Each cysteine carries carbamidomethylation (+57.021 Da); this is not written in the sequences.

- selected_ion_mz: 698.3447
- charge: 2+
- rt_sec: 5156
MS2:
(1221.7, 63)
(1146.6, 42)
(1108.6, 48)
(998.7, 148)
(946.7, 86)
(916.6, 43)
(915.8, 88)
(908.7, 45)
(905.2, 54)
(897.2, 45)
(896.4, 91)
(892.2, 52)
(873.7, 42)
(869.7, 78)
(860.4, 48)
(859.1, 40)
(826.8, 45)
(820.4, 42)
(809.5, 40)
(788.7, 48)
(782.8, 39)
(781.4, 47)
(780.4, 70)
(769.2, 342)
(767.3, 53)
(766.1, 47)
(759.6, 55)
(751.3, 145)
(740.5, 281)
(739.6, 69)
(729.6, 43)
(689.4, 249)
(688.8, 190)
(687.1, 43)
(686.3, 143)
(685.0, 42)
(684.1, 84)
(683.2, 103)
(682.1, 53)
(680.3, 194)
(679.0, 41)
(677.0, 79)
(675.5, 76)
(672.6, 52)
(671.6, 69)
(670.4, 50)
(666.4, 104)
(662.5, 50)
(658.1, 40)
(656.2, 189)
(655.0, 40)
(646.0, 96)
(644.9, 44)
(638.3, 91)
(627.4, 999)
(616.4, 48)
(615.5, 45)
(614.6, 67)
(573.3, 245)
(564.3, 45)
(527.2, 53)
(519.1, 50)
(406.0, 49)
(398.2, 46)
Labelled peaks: 398.2 [b3+] | 527.2 [b4+] | 573.3 [y9++] | 627.4 [y5+] | 638.3 [b5-H2O+] | 646.0 [y10-H2O++] | 656.2 [b5+] | 689.4 [p-H2O++] | 740.5 [y6+] | 751.3 [b6-H2O+] | 769.2 [b6+] | 869.7 [y7+] | 998.7 [y8+] | 1108.6 [b9+] | 1221.7 [b10+]
Top hit: SYM[Oxidation]EEIPELIR
Certainty: 99%
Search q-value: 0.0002 | Protein match: Septation ring formation regulator EzrA (ezrA, A6QHQ1) | Location: 212-222 | Observed mass: 1394.675 Da | Residues the ladder does not order: S1-Y2, P7-L9

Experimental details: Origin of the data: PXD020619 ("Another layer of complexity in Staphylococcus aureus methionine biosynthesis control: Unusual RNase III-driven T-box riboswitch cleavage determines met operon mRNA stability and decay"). Sample source (organism): Staphylococcus aureus subsp. aureus str. Newman. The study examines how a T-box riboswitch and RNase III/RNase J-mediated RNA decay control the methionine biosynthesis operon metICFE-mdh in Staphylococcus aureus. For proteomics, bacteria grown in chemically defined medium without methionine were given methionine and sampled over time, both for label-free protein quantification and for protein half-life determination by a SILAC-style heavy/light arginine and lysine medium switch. Sample details: strain: Newman; material: cells; medium: chemically defined medium without methionine; treatment: methionine addition after methionine deprivation; dose: 10 mM methionine; time: 60 min after methionine addition; method: Orbitrap Elite, label-free. Proteins were digested with trypsin. Acquired with CID fragmentation. MS2 resolution: low (0.5 m/z tolerance).